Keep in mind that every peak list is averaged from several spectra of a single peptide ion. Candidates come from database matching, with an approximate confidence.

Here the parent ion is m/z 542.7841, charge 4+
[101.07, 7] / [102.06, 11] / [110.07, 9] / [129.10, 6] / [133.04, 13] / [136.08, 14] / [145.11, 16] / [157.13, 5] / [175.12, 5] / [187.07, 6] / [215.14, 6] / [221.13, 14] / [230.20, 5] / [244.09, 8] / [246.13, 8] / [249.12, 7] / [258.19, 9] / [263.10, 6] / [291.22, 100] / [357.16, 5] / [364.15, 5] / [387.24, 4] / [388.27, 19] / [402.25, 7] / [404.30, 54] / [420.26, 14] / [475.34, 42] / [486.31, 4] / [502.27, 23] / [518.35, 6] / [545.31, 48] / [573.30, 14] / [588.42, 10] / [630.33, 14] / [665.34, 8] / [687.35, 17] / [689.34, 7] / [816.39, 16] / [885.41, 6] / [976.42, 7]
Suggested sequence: [+144.1021]-IEDAGGEC[+57.0215]LTFDQLALK[+144.1021] [confident]
Modified residues: an iTRAQ 4-plex tag on the N-terminus, carbamidomethylation on C8 and an iTRAQ 4-plex tag on K17; Bond coverage: 12 of 16
Ion assignments: 291.22 y(1) | 404.30 y(2) | 545.31 a(4) | 475.34 y(3) | 502.27 b(3) | 687.35 b(6) | 145.11 tag ion | 816.39 b(7) | 630.33 b(5) | 221.13 TF-CO internal | 573.30 b(4) | 133.04 imm(C(cam)) | 102.06 imm(E) | 588.42 y(4) | 258.19 b(1) | 244.09 DQ internal | 976.42 b(8) | 101.07 imm(Q) | 249.12 TF internal | 187.07 DA internal | 263.10 FD internal | 215.14 LT internal | 364.15 TFD internal | 230.20 a(1) | 387.24 b(2)

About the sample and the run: Sample organism: Plasmodium falciparum. Fragmentation mode: HCD.